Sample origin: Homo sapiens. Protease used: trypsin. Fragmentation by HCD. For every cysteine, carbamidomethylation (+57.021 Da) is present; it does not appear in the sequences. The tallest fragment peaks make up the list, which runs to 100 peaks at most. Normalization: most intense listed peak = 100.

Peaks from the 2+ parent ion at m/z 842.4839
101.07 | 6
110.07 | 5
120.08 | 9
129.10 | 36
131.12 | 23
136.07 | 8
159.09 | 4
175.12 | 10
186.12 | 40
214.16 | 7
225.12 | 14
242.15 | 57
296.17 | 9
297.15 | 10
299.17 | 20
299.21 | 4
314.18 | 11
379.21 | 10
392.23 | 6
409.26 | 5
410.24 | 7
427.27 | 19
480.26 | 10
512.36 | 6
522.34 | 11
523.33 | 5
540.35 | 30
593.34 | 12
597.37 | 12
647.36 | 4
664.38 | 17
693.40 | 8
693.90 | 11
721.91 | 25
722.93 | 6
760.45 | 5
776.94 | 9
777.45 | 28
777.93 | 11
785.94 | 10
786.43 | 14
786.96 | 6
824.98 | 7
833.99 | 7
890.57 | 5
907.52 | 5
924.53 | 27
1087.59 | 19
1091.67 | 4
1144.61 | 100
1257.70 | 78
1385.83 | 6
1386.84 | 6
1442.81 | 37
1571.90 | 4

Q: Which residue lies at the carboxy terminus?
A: Arginine (R)

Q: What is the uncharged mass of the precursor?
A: The neutral mass is 1682.953 Da, from (m/z − 1.00728) × 2.

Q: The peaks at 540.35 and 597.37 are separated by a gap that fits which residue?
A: Between the peaks lies a gap of 57.02, matching glycine (G), for which the residue mass is 57.02.

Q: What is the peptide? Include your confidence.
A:
#1 LQGKLGYFLALTGFR 0.99

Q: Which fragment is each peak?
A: 101.07 is Q immonium, 120.08 is F immonium, 136.07 is Y immonium, 175.12 is y1, 186.12 is int GK, 214.16 is a2, 225.12 is b2-NH3, 242.15 is b2, 299.17 is b3, 299.21 is int GKL, 314.18 is int QGK, 379.21 is y3, 409.26 is b4-H2O, 410.24 is b4-NH3, 427.27 is b4, 480.26 is y4, 512.36 is a5, 522.34 is b5-H2O, 540.35 is b5, 593.34 is y5, 597.37 is b6, 664.38 is y6, 693.40 is y12²⁺, 693.90 is y12²⁺ isotope, 721.91 is y13²⁺, 776.94 is y14-H2O²⁺, 785.94 is y14²⁺, 786.43 is y14²⁺ isotope, 924.53 is y8, 1087.59 is y9, 1144.61 is y10, 1257.70 is y11, 1442.81 is y13

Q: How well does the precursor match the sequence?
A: Calculated m/z 842.4827 implies an error of +1.4 ppm.

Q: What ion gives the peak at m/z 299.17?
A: That peak, m/z 299.17, is b3: the first 3 residues (LQG), charge 1+.

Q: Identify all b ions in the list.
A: b2, b3, b4, b5 and b6.

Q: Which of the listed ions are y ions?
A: y1, y3, y4, y5, y6, y8, y9, y10, y11, y12, y13 and y14.